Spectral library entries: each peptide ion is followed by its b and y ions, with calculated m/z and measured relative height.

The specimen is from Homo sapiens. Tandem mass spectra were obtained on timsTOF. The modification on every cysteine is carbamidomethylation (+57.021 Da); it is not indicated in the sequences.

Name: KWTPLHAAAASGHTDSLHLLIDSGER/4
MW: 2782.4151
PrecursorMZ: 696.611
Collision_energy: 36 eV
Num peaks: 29
382.22 30 b6++
395.21 41 y7++
416.23 100 b3+
417.73 97 b7++
448.22 29 y4+
453.25 70 b8++
520.28 94 y9++
563.24 43 y5+
596.32 56 b12++
626.37 46 b5+
676.33 58 y6+
728.38 60 y13++
789.41 45 y7+
796.90 67 y14++
816.40 42 b16++
825.42 55 y15++
834.46 43 b7+
868.93 65 y16++
872.94 59 b17++
902.49 72 y8+
905.50 32 b8+
939.97 99 y18++
975.49 40 y19++
1011.01 43 y20++
1039.55 28 y9+
1047.57 16 b10+
1079.54 59 y21++
1152.64 35 y10+
1191.63 15 b12+

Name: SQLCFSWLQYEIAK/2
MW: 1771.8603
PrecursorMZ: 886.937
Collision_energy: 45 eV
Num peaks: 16
216.10 97 b2+
329.18 52 b3+
460.28 38 y4+
489.21 50 b4+
623.34 49 y5+
636.28 57 b5+
723.31 100 b6+
751.40 41 y6+
864.48 28 y7+
909.39 71 b7+
1022.48 63 b8+
1050.56 44 y8+
1137.59 28 y9+
1284.66 45 y10+
1444.69 44 y11+
1557.78 95 y12+

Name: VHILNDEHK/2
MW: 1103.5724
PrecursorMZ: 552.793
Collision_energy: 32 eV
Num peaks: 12
237.13 55 b2+
284.17 75 y2+
350.22 50 b3+
413.21 53 y3+
463.30 46 b4+
528.24 43 y4+
577.35 24 b5+
642.28 52 y5+
755.37 100 y6+
868.45 88 y7+
958.47 23 b8+
1005.51 80 y8+

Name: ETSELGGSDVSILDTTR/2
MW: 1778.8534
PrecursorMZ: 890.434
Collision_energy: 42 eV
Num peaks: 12
447.17 30 b4+
492.24 57 y4+
560.26 34 b5+
605.33 59 y5+
617.28 82 b6+
718.41 52 y6+
805.44 68 y7+
876.36 40 b9+
1019.54 35 y9+
1106.57 77 y10+
1163.59 100 y11+
1220.61 57 y12+

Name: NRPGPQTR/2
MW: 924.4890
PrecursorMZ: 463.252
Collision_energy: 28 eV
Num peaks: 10
271.15 20 b2+
276.17 14 y2+
368.20 10 b3+
425.23 18 b4+
501.28 18 y4+
522.28 20 b5+
558.30 27 y5+
650.34 20 b6+
655.35 100 y6+
751.38 19 b7+

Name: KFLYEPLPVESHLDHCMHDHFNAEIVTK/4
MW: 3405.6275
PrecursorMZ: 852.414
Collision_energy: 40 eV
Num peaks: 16
248.16 38 y2+
347.23 16 y3+
389.25 51 b3+
460.31 82 y4+
552.32 69 b4+
587.30 69 y10++
589.36 13 y5+
660.39 37 y6+
681.36 40 b5+
774.44 6 y7+
777.42 100 b13++
801.36 78 y13++
983.95 32 y16++
1049.00 49 b17++
1058.56 28 y9+
1258.58 52 y21++

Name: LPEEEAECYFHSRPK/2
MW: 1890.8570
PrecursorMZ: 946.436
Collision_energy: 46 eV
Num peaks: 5
400.27 51 y3+
487.30 95 y4+
624.36 100 y5+
1094.52 67 y8+
1268.51 24 b10+